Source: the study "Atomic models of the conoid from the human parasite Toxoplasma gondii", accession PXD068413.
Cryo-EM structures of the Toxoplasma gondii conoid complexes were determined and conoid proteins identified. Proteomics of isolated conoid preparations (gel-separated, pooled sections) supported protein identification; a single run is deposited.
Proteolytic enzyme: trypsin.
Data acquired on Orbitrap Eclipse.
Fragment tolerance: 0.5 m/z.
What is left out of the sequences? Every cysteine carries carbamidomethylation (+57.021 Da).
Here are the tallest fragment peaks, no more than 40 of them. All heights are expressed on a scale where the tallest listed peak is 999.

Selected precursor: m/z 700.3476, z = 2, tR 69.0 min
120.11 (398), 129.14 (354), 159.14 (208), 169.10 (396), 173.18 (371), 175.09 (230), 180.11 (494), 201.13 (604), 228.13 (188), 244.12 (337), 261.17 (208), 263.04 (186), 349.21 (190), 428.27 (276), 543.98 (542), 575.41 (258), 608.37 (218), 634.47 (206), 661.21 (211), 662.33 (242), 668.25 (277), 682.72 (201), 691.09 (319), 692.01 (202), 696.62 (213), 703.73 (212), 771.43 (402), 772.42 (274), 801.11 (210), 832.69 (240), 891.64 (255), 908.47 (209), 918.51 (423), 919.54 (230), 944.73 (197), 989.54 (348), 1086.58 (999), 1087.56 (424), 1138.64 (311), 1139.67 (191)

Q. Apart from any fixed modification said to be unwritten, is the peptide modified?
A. Negative.

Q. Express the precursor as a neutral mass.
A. 1398.681 Da, which is the difference m/z − 1.00728 multiplied by 2.

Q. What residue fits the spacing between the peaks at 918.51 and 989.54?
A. Taking the difference yields 71.03, in agreement with alanine (A), residue mass 71.04.

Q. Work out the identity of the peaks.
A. 175.09 (y1), 349.21 (y3), 608.37 (y6), 771.43 (y7), 918.51 (y8), 989.54 (y9), 1086.58 (y10), 543.98 (y10(2+)), 201.13 (b2), 1138.64 (b11), 173.18 (a2), 691.09 (parent-H2O(2+)), 120.11 (F immonium), 919.54 (y8 13C), 1087.56 (y10 13C), 1139.67 (b11 13C)

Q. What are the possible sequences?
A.
1. SLLPAFYSGDSSR (prob. 99%)

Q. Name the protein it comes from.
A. Bacterial alpha-2-macroglobulin MG10 domain-containing protein (TGME49_288000, S8EWM8), residues 2393 to 2405.